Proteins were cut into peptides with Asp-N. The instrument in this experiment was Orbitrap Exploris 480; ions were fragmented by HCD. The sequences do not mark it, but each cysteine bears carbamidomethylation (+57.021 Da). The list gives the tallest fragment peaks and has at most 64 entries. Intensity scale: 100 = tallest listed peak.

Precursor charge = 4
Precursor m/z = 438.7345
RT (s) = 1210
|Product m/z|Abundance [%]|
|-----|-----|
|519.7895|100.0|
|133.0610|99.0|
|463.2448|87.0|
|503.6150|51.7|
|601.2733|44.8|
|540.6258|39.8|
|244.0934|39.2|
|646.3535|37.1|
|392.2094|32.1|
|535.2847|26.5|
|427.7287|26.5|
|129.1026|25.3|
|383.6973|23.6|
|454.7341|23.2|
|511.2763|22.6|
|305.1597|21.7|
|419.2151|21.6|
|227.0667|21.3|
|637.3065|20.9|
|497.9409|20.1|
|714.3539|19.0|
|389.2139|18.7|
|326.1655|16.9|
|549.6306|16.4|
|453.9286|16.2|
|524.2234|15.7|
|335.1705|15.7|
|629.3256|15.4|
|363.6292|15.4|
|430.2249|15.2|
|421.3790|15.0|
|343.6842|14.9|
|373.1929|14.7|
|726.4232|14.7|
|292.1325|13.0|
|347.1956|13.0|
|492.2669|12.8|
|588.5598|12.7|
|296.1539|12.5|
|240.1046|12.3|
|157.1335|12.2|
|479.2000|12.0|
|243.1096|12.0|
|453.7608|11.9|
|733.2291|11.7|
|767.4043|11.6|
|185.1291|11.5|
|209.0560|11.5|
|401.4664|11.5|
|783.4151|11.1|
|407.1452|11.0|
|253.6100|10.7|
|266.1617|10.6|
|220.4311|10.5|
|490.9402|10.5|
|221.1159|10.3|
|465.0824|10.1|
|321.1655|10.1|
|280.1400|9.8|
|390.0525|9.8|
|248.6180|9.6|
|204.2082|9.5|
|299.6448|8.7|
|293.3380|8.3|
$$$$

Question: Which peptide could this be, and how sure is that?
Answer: DQNRSILAAHKEKQN - firm, 99%

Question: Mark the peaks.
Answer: y1 = 133.0610, LA-CO internal = 157.1335, LA internal = 185.1291, b2-NH3 = 227.0667, y2-H2O = 243.1096, b2 = 244.0934, b4-H2O(2+) = 248.6180, HK internal = 266.1617, AAH internal = 280.1400, b5-H2O(2+) = 292.1325, y6-NH3(2+) = 383.6973, y3 = 389.2139, y6(2+) = 392.2094, y7-NH3(2+) = 419.2151, y7(2+) = 427.7287, y8-NH3(2+) = 454.7341, y8(2+) = 463.2448, b13(3+) = 497.9409, y13(3+) = 503.6150, y9-NH3(2+) = 511.2763, y9(2+) = 519.7895, b14(3+) = 540.6258, b5 = 601.2733, y5-NH3 = 629.3256, y5 = 646.3535, b6 = 714.3539, y6 = 783.4151

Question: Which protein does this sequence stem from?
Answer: Kinesin-like protein KIF20B isoform X1 (LOC113499871, A0A7E5W7P1), residues 654 to 668.